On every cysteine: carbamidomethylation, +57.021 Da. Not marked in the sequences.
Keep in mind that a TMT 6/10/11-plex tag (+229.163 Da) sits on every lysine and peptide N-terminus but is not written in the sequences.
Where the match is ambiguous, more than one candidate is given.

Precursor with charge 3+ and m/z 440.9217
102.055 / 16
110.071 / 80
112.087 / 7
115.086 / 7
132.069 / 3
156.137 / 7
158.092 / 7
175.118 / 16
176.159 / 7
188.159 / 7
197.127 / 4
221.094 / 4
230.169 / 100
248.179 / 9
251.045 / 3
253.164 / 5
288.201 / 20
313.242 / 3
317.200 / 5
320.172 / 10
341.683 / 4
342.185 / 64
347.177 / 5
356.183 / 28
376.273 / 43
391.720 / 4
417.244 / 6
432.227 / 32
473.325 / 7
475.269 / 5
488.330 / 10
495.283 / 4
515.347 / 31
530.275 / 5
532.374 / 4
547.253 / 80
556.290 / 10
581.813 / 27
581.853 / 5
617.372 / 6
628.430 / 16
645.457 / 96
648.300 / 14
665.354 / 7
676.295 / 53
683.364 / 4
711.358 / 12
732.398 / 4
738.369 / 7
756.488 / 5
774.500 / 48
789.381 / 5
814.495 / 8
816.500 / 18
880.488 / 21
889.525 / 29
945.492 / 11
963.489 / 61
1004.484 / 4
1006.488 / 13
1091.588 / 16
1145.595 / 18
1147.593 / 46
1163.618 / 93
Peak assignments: immonium E 102.055, immonium R-NH3 112.087, tag ion 230.169, b(1)+ 317.200, y(1)+ 376.273, b(2)+ 432.227, y(2)-NH3+ 515.347, y(2)+ 532.374, b(3)+ 547.253, y(3)-NH3+ 628.430, y(3)+ 645.457, a(4)+ 648.300, b(4)+ 676.295, y(4)-H2O+ 756.488, y(4)+ 774.500, b(5)+ 789.381, y(5)+ 889.525
Sequence: SDDELRK (prob. 0.99)
Modifications: only the fixed ones; Formula: C50[13C]8H99N13[15N]2O19; Share of listed intensity explained: 45%; Observed mass: 1319.743 Da

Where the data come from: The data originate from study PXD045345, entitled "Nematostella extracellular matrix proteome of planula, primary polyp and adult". The origin of the sample is Nematostella vectensis. Sample conditions: material: decellularized mesoglea (extracellular matrix). Protease used: trypsin. Analysis was carried out on Q Exactive.